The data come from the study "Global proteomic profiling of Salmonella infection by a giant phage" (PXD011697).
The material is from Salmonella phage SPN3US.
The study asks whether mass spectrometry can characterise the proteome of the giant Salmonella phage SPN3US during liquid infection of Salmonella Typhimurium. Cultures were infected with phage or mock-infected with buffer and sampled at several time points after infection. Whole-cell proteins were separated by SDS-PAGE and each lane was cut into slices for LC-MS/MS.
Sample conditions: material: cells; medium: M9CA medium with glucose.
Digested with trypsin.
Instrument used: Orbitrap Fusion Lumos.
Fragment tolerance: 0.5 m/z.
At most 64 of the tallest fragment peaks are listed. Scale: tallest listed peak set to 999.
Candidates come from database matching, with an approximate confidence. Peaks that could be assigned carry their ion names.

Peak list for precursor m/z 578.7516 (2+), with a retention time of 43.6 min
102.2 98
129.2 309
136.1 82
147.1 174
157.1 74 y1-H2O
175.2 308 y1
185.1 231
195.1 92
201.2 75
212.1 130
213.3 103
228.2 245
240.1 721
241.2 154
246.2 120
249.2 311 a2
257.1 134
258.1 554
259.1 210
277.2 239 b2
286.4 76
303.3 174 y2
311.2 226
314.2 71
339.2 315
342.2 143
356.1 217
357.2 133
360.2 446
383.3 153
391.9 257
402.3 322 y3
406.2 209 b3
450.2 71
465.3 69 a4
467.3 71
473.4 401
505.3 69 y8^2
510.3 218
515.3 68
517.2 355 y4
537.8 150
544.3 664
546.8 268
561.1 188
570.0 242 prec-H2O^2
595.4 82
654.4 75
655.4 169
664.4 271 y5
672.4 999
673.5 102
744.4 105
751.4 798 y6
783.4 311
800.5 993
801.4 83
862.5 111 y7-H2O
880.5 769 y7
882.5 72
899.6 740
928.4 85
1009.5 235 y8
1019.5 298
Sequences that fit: {"M[Oxidation]EESFDVQR": 0.99}
Molecular formula: C47H73N13O19S
Monoisotopic mass: 1155.4866 Da
Matched intensity: 28%
Bond coverage: 8 of 8
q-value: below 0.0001
Order taken from the database: none